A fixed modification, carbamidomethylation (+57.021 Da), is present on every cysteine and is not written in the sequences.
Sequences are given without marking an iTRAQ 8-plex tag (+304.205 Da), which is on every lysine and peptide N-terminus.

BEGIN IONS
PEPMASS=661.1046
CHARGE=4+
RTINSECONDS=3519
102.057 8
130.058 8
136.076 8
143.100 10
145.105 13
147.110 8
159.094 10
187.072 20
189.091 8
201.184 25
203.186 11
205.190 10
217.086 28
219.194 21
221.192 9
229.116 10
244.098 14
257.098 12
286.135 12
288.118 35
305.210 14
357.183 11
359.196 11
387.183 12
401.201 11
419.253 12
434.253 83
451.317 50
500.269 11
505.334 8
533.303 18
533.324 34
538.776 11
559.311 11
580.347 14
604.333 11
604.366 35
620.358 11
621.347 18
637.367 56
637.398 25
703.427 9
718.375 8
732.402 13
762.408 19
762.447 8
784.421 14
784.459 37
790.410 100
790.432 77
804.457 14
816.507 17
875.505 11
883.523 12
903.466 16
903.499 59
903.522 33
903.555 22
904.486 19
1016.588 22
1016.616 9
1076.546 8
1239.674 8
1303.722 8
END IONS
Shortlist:
1) EVAGELITDAVIDQVFGEK (99%)
Modifications: only the fixed ones; Monoisotopic mass: 2640.4472 Da; Matched intensity: 38%; Backbone bonds with an ion: 11 of 18; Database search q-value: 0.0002; Source protein: DUF1682 family protein (Ahy_B04g069257, A0A444ZCB5); Organism: Arachis hypogaea; Observed mass: 2640.389 Da
Ions assigned: b1 (434.253) | b5 (790.432) | b6 (903.499) | y1 (451.317) | y4 (784.459) | int TDA (288.118) | b3 (604.366) | b2 (533.324) | b7 (1016.588) | y5 (883.523) | y8 2+ (620.358) | a2 (505.334) | b10 (1303.722) | y8 (1239.674) | immonium E (102.057)

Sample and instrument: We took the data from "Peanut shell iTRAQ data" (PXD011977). The origin of the sample is Arachis hypogaea. Enzymatic digestion was performed using trypsin. Instrument | TripleTOF 5600.